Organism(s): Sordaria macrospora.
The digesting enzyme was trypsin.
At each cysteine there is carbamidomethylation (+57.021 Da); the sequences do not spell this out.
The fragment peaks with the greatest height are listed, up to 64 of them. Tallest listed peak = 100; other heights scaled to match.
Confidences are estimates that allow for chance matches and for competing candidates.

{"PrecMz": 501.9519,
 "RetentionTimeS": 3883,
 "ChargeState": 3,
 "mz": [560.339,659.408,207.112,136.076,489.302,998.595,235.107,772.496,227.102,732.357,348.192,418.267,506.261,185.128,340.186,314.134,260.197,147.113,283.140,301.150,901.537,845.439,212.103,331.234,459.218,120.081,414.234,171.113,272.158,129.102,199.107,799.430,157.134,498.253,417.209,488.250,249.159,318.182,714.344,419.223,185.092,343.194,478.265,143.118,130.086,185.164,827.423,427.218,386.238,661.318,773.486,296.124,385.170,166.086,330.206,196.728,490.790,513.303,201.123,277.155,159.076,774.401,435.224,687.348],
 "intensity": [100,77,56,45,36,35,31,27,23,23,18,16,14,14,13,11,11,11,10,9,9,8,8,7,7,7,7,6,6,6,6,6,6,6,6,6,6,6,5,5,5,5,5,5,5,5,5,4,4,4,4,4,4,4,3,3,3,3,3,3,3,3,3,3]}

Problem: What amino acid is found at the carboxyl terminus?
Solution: The residue is lysine (K).

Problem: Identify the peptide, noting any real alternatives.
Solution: AYLASPEIVAASALK, probability 99%

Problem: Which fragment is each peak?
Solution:
y1-H2O: 129.102
y1-NH3: 130.086
imm. Y: 136.076
int. VA-CO: 143.118
y1: 147.113
int. LA-CO: 157.134
int. AS: 159.076
int. VA: 171.113
int. SP: 185.092
int. LA: 185.128
int. PE-CO: 199.107
y4-NH3^2: 201.123
a2: 207.112
int. PE: 227.102
b2: 235.107
int. YL-CO: 249.159
y2: 260.197
y6-NH3^2: 272.158
int. YL: 277.155
int. SPE-H2O: 296.124
int. AASA: 301.150
int. SPE: 314.134
y7^2: 330.206
y3: 331.234
int. PEI: 340.186
b3: 348.192
int. ASPE: 385.170
y4: 418.267
int. SPEI: 427.218
int. YLAS: 435.224
a5: 478.265
b5-H2O: 488.250
y5: 489.302
y10-H2O^2: 490.790
b5: 506.261
y6: 560.339
y7: 659.408
b7-H2O: 714.344
b7: 732.357
y8: 772.496
b8-H2O: 827.423
b8: 845.439
y9: 901.537
y10: 998.595